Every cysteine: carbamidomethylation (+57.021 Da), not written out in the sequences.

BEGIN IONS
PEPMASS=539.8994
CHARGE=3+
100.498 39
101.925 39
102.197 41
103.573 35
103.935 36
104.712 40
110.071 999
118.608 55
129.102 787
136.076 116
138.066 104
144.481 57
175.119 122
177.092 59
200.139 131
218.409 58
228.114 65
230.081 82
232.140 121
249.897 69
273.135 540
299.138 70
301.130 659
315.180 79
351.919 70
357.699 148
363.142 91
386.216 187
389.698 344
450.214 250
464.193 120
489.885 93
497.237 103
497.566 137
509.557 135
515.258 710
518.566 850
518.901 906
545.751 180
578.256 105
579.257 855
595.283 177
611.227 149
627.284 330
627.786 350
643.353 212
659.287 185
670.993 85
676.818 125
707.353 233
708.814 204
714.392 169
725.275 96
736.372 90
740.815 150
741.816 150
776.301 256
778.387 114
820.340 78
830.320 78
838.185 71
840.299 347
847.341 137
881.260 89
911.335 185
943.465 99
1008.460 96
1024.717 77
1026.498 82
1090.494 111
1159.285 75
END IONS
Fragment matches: y1 +R (175.119) | y2 +G (232.140) | y4 +AM(ox) (450.214) | y5 +E (579.257) | y6 +K (707.353) | y7 +A (778.387) | y7++ (389.698) | y11++ (659.287) | y12++ +Y (740.815) | b2 +HY (301.130) | b3 +Y (464.193) | b4 +M(ox) (611.227) | b5 +N (725.275) | b5++ (363.142) | b6 +D (840.299) | b7 +A (911.335) | y3-CH4SO (315.180) | y4-CH4SO (386.216) | y5-CH4SO (515.258) | y6-CH4SO (643.353) | y7-CH4SO (714.392) | y7-CH4SO++ (357.699) | y9-CH4SO (943.465) | y10-CH4SO (1090.494) | y11-CH4SO++ (627.284) | y12-CH4SO++ (708.814) | b6-CH4SO (776.301) | b7-CH4SO (847.341) | a2 (273.135) | precursor-CH4SO+++ (518.566) | immonium H (110.071) | immonium Y (136.076) | precursor-CH4SO+++ iso1 (518.901) | y11-CH4SO++ iso1 (627.786)
Sequence: HYYM(ox)NDAKEAM(ox)GR (99%)
Chemical formula: C67H100N20O23S2 | Error: +3.2 ppm | Matched intensity: 73% | Neutral mass: 1616.676 Da | Residues the ladder does not order: A10-M11

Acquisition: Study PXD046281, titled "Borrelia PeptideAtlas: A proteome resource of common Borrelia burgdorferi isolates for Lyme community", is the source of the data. The sample is from Borreliella burgdorferi. Recorded for this sample: run type: fraction series; strain: B31-5A4; extract: total proteome, high pH reversed-phase fractionation; fraction: fraction 14.